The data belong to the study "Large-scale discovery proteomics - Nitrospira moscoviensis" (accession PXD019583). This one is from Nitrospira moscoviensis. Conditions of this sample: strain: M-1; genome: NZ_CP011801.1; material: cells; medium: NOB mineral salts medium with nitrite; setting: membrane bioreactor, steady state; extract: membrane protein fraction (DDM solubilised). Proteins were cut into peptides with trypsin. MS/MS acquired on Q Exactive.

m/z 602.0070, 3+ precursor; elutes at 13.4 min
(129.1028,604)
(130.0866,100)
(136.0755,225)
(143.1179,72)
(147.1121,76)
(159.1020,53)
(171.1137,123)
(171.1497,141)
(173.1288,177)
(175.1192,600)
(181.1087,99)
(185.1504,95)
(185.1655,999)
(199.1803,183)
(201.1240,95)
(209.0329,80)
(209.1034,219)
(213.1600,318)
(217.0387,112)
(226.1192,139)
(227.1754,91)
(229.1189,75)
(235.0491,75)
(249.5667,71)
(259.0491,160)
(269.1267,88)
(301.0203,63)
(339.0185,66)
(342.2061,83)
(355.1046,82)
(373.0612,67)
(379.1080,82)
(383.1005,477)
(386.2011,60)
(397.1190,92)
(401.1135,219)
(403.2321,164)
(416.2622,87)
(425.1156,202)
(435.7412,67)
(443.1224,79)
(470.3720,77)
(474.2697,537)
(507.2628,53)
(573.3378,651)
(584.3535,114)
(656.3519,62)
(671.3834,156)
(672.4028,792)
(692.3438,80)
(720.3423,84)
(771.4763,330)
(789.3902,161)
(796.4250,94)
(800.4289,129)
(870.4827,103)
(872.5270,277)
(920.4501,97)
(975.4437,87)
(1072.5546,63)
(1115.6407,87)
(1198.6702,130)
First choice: VLSNKM[+15.9949]DKTVVVAVER
Posterior probability: 99%
Precursor mass error: +3.7 ppm
Bond coverage: 9 of 15
Source protein: Small ribosomal subunit protein uS17 (rpsQ, A0A0K2G9L5)
Location: 14-29
Observed mass: 1802.999 Da
Residues the ladder does not order: V1-L2, S3-M6, D7-K8, V14-E15
Fragment assignments: 185.17 is a2; 672.40 is y6; 573.34 is y5; 175.12 is y1; 474.27 is y4; 771.48 is y7; 213.16 is b2; 872.53 is y8; 173.13 is int LS-CO; 403.23 is y3; 171.11 is int VA; 201.12 is int LS; 796.43 is y14++; 1115.64 is y10; 229.12 is int VE; 143.12 is int VA-CO; 386.20 is y3-NH3